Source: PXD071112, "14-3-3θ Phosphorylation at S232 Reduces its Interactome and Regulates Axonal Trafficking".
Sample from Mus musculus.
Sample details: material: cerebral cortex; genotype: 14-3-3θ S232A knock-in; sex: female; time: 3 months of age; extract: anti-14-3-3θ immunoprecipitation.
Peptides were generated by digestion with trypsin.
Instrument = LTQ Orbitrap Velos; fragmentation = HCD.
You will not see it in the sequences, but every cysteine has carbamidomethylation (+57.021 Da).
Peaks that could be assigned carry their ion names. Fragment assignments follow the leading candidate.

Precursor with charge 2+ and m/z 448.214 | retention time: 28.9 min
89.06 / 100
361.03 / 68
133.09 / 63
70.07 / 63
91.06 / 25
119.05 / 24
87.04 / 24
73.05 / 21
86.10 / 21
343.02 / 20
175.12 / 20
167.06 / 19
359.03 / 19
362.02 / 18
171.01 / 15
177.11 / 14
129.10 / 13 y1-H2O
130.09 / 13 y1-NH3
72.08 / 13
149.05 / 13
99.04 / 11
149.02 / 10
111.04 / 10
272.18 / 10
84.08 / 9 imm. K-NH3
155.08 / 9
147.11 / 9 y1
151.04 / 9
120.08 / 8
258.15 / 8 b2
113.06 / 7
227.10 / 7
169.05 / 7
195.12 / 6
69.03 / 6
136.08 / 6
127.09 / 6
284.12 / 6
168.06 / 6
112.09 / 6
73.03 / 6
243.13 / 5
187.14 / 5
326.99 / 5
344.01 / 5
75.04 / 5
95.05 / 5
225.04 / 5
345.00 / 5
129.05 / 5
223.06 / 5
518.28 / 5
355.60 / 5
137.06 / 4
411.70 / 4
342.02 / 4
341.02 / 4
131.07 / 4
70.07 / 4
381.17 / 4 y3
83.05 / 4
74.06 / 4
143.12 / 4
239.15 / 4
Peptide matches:
#1 KEEQM[Oxidation]SK [favoured, 80%]
#2 none of these [outside chance, 20%]